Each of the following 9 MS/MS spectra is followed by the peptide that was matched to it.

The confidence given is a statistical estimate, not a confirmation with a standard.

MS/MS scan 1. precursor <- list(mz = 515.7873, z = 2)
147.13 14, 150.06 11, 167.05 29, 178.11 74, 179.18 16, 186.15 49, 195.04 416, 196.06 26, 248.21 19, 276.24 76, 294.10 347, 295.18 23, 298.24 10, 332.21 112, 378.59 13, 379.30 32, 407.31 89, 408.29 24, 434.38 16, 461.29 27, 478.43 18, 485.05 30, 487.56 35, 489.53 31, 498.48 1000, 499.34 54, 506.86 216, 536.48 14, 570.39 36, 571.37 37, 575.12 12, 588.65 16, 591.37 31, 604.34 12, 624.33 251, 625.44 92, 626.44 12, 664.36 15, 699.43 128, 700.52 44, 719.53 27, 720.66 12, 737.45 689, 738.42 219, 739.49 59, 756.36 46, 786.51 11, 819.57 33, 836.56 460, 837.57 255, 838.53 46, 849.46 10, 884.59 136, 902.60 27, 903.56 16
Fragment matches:
- y1, 147.13
- a2, 167.05
- b2-NH3, 178.11
- b2, 195.04
- b3-H2O, 276.24
- b3, 294.10
- y3, 332.21
- a4, 379.30
- b4, 407.31
- b4 M+1, 408.29
- y4, 461.29
- prec-H2O++, 506.86
- b5, 570.39
- y5, 624.33
- y5 M+1, 625.44
- b6, 699.43
- b6 M+1, 700.52
- y6-H2O, 719.53
- y6-H2O M+1, 720.66
- y6, 737.45
- b7, 756.36
- y7-NH3, 819.57
- y7, 836.56
- y7 M+1, 837.57
- b8, 884.59
Candidates:
1. GHVIYEGKK (prob. 0.99)
Theoretical neutral mass: 1029.5607 Da; Explained intensity: 66%; Residues whose order the peaks leave open: G1-H2

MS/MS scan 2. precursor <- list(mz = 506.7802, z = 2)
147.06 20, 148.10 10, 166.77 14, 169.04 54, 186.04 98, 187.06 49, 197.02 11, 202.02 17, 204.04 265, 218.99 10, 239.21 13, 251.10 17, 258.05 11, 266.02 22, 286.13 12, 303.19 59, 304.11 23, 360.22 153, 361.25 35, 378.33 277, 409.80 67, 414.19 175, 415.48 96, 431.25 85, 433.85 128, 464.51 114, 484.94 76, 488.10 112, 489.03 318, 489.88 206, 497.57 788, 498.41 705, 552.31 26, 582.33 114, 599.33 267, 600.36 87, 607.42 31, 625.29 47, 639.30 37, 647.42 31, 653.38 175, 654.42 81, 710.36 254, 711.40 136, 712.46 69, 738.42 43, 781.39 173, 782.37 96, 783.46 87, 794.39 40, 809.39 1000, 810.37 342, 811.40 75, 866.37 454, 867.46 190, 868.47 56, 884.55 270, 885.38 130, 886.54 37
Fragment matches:
- y1, 147.06
- y2-H2O, 186.04
- y2, 204.04
- b3, 258.05
- y3, 303.19
- y4, 360.22
- y4 M+1, 361.25
- y8++, 378.33
- b4, 414.19
- y5, 431.25
- b10++ or y9-H2O++, 433.85
- prec-H2O++, 497.57
- b6, 582.33
- y7, 599.33
- y7 M+1, 600.36
- a7, 625.29
- b7, 653.38
- b7 M+1, 654.42
- b8, 710.36
- b8 M+1, 711.40
- y8-NH3, 738.42
- a9, 781.39
- b9, 809.39
- b9 M+1, 810.37
- b10, 866.37
- y9, 884.55
- y9 M+1, 885.38
Candidates:
1. GAERPAAGVGK (prob. 0.99)
Theoretical neutral mass: 1011.5461 Da; Explained intensity: 68%; Residues whose order the peaks leave open: G1-A2, P5-A6

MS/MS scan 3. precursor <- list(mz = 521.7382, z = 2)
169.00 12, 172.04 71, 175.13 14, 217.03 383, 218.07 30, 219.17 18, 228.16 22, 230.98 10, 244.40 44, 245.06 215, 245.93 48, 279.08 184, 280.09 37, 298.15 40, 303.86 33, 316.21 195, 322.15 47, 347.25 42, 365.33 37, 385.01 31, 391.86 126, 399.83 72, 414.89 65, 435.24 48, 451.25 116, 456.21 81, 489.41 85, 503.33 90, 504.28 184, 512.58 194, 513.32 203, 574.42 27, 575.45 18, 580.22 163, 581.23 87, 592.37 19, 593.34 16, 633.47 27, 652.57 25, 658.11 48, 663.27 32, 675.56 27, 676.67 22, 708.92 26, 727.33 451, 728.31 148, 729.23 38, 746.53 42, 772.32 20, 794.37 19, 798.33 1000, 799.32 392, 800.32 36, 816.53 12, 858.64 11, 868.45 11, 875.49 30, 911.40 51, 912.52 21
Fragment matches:
- y1, 175.13
- a2, 217.03
- b2, 245.06
- b3-H2O, 298.15
- b3, 316.21
- y2, 322.15
- y6++, 399.83
- a4, 435.24
- y3, 451.25
- y7++, 456.21
- prec-H2O++, 512.58
- y4, 580.22
- y5, 727.33
- y5 M+1, 728.31
- y6, 798.33
- y6 M+1, 799.32
- y7, 911.40
- y7 M+1, 912.52
Candidates:
1. MLAFEEM[Oxidation]R (prob. 0.99)
Theoretical neutral mass: 1041.4623 Da; Explained intensity: 65%; Residues whose order the peaks leave open: none

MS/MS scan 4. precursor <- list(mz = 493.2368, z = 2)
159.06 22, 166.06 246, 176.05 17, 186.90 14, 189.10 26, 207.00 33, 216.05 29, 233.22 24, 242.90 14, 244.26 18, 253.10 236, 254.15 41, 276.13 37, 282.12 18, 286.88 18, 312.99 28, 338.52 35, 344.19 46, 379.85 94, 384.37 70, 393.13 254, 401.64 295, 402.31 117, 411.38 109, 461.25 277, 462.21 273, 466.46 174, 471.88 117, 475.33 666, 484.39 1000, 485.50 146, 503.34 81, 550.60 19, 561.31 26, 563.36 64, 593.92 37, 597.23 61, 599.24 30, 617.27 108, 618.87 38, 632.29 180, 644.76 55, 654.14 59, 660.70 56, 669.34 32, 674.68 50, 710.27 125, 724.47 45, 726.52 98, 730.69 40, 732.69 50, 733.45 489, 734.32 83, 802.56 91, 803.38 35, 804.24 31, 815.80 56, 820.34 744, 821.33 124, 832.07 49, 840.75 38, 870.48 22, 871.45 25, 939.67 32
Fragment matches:
- y1, 166.06
- y2, 253.10
- b2, 276.13
- prec-H2O++, 484.39
- b4, 503.34
- y5, 597.23
- b5, 632.29
- y6, 710.27
- b6, 733.45
- b6 M+1, 734.32
- b7, 820.34
- b7 M+1, 821.33
Candidates:
1. M[Oxidation]KLNETSF (prob. 0.99)
Theoretical neutral mass: 984.4586 Da; Explained intensity: 45%; Residues whose order the peaks leave open: M1-K2

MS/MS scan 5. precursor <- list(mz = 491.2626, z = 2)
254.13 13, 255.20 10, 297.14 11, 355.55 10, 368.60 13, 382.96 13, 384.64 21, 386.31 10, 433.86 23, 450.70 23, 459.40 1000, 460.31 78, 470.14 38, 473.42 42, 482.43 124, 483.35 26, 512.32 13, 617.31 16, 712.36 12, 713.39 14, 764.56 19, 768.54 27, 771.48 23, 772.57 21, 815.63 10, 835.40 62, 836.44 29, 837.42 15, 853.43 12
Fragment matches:
- b4, 470.14
- prec-H2O++, 482.43
- b5, 617.31
- b7, 835.40
- b7 M+1, 836.44
Candidates:
1. IRAEM[Oxidation]FAK (prob. 0.90)
Theoretical neutral mass: 980.5113 Da; Explained intensity: 16%; Residues whose order the peaks leave open: I1-E4, F6-A7

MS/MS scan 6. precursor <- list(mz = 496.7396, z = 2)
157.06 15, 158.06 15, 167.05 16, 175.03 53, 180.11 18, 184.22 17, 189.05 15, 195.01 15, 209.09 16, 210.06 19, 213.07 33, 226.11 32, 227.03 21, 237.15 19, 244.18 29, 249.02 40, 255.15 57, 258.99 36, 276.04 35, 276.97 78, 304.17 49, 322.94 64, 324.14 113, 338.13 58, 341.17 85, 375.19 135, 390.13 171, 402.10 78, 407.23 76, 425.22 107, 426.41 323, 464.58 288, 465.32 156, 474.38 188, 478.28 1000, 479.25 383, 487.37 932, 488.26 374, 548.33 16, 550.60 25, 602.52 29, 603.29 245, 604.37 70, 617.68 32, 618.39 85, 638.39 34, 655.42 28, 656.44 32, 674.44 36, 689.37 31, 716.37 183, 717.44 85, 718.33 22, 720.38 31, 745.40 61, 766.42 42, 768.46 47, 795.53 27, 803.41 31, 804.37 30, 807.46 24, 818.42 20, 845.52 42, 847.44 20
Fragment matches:
- y1, 175.03
- a2, 249.02
- b2-H2O, 258.99
- b2, 276.97
- y2, 304.17
- y3, 375.19
- b3, 390.13
- y4, 474.38
- prec-H2O++, 487.37
- y5, 603.29
- y5 M+1, 604.37
- b5, 618.39
- b6, 689.37
- y6, 716.37
- y6 M+1, 717.44
- b7, 818.42
- y7, 845.52
Candidates:
1. M[Oxidation]ELEVAER (prob. 0.99)
Theoretical neutral mass: 991.4644 Da; Explained intensity: 38%; Residues whose order the peaks leave open: none

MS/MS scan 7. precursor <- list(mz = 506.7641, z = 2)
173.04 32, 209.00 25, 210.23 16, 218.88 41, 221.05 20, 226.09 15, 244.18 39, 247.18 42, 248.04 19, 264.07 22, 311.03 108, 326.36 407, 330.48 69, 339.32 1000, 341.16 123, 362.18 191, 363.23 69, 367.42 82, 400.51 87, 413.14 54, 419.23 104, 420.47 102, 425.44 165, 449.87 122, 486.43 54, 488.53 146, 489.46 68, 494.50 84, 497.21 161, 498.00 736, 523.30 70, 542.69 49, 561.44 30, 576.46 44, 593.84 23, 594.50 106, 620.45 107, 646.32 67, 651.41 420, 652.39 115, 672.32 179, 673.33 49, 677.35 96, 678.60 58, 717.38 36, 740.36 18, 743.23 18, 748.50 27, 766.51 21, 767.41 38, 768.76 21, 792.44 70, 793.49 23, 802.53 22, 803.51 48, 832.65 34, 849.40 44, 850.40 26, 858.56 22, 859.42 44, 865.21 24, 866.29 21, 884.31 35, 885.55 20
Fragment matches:
- b2, 247.18
- y5++, 326.36
- b3, 362.18
- y4, 488.53
- prec-H2O++, 498.00
- y5, 651.41
- y5 M+1, 652.39
- y6-H2O, 748.50
- y6, 766.51
- b7-NH3, 849.40
- b7-NH3 M+1, 850.40
Candidates:
1. FVDYNRAK (prob. 0.95)
Theoretical neutral mass: 1011.5138 Da; Explained intensity: 35%; Residues whose order the peaks leave open: F1-V2, N5-K8

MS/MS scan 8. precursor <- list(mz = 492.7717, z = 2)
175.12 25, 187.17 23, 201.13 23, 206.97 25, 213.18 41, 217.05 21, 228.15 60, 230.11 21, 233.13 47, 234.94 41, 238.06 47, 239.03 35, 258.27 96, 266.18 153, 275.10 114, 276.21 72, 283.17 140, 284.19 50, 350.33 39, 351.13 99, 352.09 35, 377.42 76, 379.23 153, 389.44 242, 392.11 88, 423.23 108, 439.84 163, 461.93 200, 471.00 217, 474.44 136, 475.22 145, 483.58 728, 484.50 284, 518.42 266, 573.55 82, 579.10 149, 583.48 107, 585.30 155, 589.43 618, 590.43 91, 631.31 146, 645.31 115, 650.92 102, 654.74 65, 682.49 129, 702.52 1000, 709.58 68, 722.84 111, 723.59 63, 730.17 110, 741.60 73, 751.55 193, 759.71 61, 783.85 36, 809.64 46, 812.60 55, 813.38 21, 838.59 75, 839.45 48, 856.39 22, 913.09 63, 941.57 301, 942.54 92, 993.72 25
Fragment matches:
- y2-H2O, 258.27
- b3-NH3, 266.18
- b3, 283.17
- prec-H2O++, 483.58
- y4, 518.42
- y6, 702.52
- b7, 709.58
- y7-H2O, 741.60
Candidates:
1. KPGPSLEEK (prob. 0.95)
Theoretical neutral mass: 983.5288 Da; Explained intensity: 31%; Residues whose order the peaks leave open: K1-G3, P4-S5, L6-E7, E8-K9

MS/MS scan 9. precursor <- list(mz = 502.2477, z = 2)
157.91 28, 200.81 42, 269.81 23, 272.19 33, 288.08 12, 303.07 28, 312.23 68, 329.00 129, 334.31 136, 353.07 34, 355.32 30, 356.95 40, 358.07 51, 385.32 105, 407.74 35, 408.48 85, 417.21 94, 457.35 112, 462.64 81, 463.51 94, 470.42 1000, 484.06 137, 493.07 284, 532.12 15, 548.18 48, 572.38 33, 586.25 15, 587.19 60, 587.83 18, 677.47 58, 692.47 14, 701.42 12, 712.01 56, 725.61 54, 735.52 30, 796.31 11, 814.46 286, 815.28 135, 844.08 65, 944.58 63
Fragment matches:
- y2, 272.19
- b2, 303.07
- y3-NH3, 312.23
- y3, 329.00
- y7++, 407.74
- y4, 457.35
- prec-H2O++, 493.07
- y5, 572.38
- y7, 814.46
- y7 M+1, 815.28
Candidates:
1. [Acetyl]-M[Oxidation]IEDKGPR (prob. 0.99)
Theoretical neutral mass: 1002.4804 Da; Explained intensity: 31%; Residues whose order the peaks leave open: P7-R8

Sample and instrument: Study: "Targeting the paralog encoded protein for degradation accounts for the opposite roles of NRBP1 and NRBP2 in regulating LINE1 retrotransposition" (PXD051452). The sample comes from Homo sapiens. Digestion protease: trypsin. Expect fragment mass errors of up to 0.5 m/z.